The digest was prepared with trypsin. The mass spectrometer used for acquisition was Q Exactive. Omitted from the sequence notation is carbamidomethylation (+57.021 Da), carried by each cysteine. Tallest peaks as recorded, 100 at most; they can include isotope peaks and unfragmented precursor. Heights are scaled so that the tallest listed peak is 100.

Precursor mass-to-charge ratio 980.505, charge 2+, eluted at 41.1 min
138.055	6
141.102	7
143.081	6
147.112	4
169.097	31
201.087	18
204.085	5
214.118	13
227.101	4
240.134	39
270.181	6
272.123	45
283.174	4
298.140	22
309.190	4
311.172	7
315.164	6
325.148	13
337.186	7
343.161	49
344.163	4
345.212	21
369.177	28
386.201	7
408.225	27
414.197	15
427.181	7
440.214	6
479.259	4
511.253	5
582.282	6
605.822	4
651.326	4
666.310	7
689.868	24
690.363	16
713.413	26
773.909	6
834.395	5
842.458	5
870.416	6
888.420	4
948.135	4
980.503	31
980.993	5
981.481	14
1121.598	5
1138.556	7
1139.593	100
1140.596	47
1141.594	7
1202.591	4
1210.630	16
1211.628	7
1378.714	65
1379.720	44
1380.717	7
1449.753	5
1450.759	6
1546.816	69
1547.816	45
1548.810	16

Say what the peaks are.
147.112 -> y1+ +K; 345.212 -> y3+ +PT; 713.413 -> y7+; 842.458 -> y8+ +E; 1139.593 -> y11+ +PAE; 1210.630 -> y12+ +A; 605.822 -> y12++; 1378.714 -> y14+ +PA; 689.868 -> y14++; 1449.753 -> y15+ +A; 1546.816 -> y16+ +P; 773.909 -> y16++; 201.087 -> b2+ +AE; 272.123 -> b3+ +A; 343.161 -> b4+ +A; 414.197 -> b5+ +A; 511.253 -> b6+ +P; 582.282 -> b7+ +A; 325.148 -> b4-H2O+; 315.164 -> a4+; 386.201 -> a5+; 980.503 -> parent++; 141.102 -> AP-CO internal; 143.081 -> AA internal; 169.097 -> AP internal; 214.118 -> AAA internal; 227.101 -> EP internal; 240.134 -> AAP internal; 298.140 -> PAE internal; 311.172 -> AAAP internal; 337.186 -> APAP internal; 369.177 -> APAE internal; 408.225 -> PAPAA internal; 427.181 -> PAEE internal; 344.163 -> b4+ iso1; 1140.596 -> y11+ iso1; 1141.594 -> y11+ iso2; 1211.628 -> y12+ iso1; 1379.720 -> y14+ iso1; 1380.717 -> y14+ iso2; 1450.759 -> y15+ iso1; 1547.816 -> y16+ iso1; 1548.810 -> y16+ iso2

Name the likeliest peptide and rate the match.
AEAAAPAPAAPAEEPVATPTK
P(correct): 0.99

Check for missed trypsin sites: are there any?
No missed cleavages.

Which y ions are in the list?
y1, y3, y7, y8, y11, y12, y14, y15 and y16.

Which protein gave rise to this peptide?
Uncharacterized protein (DPMN_145072, A0A9D4J0V8), residues 9 to 29.

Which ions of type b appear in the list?
b2, b3, b4, b5, b6 and b7.